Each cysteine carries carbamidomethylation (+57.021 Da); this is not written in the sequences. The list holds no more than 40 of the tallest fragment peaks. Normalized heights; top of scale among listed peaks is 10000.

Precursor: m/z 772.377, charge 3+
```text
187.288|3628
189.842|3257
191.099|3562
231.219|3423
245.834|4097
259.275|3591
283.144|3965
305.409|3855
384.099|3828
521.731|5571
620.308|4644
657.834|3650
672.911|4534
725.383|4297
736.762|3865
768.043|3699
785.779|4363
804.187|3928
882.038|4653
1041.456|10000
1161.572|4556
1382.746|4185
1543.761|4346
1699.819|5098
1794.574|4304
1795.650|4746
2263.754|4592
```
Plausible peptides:
1. GPARGDGIDSDIIDEAIYYFK	possible
Peak identities: [(620.308, "y4"), (1161.572, "y9"), (1041.456, "b11")]

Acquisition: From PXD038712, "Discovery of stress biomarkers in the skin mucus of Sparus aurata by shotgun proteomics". The sample analysed here came from Sparus aurata. Sample details: material: skin mucus; treatment: hypoxia. Enzyme: trypsin. These spectra were measured on Q Exactive.